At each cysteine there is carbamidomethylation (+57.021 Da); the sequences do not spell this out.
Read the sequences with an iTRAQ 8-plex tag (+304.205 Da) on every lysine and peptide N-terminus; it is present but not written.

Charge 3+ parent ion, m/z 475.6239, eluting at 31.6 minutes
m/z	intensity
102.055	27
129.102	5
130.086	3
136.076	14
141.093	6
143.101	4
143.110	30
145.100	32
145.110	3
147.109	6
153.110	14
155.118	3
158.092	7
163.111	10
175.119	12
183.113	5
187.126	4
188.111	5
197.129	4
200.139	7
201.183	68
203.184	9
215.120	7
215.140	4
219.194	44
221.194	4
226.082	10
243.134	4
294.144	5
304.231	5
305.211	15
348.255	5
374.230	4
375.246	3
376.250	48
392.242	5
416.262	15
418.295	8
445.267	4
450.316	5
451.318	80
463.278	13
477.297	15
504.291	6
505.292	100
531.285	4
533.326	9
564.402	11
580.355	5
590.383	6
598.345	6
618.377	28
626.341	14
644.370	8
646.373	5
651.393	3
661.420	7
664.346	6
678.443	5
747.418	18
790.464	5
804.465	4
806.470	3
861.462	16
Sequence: AEIENIK
Probability: 0.99
Competing matches: none close
Molecular formula: C49[13C]14H109N15[15N]2O19 | Mass error: +0.2 ppm | Explained intensity: 46% | Cleavages seen: 6 of 6 | Residues the ladder does not order: none
Fragment annotation:
b2 505.29
y1 451.32
b1 376.25
b3 618.38
immonium E 102.06
b4 747.42
b5 861.46
a2 477.30
tag ion 305.21
y2 564.40
y3-NH3 661.42
a3 590.38
y3 678.44
y4-NH3 790.46
a1 348.26
internal EI 243.13
internal EI-CO 215.14

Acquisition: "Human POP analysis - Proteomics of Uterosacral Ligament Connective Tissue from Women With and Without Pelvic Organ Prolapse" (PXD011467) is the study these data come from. Source species: Homo sapiens. Sample conditions: material: uterosacral ligament connective tissue. The proteins were cleaved with trypsin. Spectra were acquired on Q Exactive.